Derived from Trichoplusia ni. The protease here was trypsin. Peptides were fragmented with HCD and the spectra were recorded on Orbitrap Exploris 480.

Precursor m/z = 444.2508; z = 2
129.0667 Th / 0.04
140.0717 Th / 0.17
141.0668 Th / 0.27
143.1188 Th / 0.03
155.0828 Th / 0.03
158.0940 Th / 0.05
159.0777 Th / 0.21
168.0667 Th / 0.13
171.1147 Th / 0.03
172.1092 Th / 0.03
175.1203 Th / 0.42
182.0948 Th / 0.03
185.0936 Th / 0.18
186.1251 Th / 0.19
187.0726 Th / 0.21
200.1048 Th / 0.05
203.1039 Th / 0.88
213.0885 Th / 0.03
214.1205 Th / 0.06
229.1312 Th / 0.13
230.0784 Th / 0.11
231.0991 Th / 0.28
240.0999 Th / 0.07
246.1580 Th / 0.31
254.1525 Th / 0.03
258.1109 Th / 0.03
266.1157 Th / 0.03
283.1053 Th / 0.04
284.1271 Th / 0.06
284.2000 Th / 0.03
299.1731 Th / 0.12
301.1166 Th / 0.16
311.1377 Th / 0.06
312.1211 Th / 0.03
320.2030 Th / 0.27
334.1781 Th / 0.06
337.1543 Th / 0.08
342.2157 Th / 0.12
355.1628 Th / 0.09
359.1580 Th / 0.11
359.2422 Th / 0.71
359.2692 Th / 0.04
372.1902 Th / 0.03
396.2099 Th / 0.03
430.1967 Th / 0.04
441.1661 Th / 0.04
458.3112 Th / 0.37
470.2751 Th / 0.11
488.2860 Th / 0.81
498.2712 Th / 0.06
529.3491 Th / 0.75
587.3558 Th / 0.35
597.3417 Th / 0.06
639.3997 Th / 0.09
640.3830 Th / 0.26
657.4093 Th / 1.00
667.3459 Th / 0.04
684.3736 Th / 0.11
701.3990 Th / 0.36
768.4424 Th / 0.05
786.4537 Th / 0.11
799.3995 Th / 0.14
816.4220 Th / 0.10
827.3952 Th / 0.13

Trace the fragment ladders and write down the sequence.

The precursor has m/z 444.2508 and charge 2+, which gives a neutral mass of 886.487 Da.

y series, reading in from the C-terminus, initial value water plus a proton (19.018):
y1 175.1203: +156.1025 = R
y2 246.1580: +71.0377 = A
y3 359.2422: +113.0842 = L/I
y4 458.3112: +99.0690 = V
y5 529.3491: +71.0379 = A
y6 657.4093: +128.0602 = Q
y7 786.4537: +129.0444 = E
Step from the last y ion to MH+: 101.04 = T

The b ladder begins at 1.007 (a proton) and is read from the N-terminus:
b2 231.0991: +230.0918 = a gap consistent with E + T, or M + V
b3 359.1580: +128.0589 = Q
b4 430.1967: +71.0387 = A

Answer: the peptide is TEQAVLAR, with calculated mass 886.487 Da. Caveat: nothing in these steps tells L from I.

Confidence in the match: secure
Identified fragments: 175.1203 [y1]; 246.1580 [y2]; 359.2422 [y3]; 458.3112 [y4]; 529.3491 [y5]; 657.4093 [y6]; 786.4537 [y7]; 231.0991 [b2]; 359.1580 [b3]; 430.1967 [b4]; 158.0940 [y1-NH3]; 229.1312 [y2-NH3]; 342.2157 [y3-NH3]; 640.3830 [y6-NH3]; 768.4424 [y7-H2O]; 213.0885 [b2-H2O]; 203.1039 [a2]; 143.1188 [AV-CO internal]; 171.1147 [AV internal]; 172.1092 [QA-CO internal]; 200.1048 [QA internal]; 240.0999 [EQ-H2O internal]; 258.1109 [EQ internal]; 284.2000 [AVL internal]; 299.1731 [QAV internal]